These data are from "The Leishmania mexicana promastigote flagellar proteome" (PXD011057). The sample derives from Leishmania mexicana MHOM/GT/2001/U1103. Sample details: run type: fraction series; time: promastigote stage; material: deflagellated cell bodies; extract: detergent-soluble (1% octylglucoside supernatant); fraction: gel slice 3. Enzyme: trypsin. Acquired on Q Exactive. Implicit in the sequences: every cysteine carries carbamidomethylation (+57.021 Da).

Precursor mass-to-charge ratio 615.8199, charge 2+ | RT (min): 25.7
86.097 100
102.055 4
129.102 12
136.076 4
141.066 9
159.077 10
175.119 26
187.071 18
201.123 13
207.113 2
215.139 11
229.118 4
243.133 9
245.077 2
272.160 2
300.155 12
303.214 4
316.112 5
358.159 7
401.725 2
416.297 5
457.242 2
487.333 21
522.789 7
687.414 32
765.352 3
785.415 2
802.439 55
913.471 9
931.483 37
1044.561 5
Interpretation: ADLEDAEALKR 99%
Modified residues: none
Theoretical neutral mass: 1229.6252 Da
Precursor mass error: +0.1 ppm
Bonds covered: 8 of 10
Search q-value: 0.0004
Peak labels: L/I immonium = 86.097, E immonium = 102.055, a2 = 159.077, y1 = 175.119, b2 = 187.071, DL-CO internal = 201.123, LE-CO internal = 215.139, DL internal = 229.118, LE internal = 243.133, ED internal = 245.077, a3 = 272.160, b3 = 300.155, y2 = 303.214, EDA internal = 316.112, DLE internal = 358.159, y7²⁺ = 401.725, y3 = 416.297, y8-H2O²⁺ = 457.242, y4 = 487.333, y9²⁺ = 522.789, y6 = 687.414, y7-NH3 = 785.415, y7 = 802.439, y8-H2O = 913.471, y8 = 931.483, y9 = 1044.561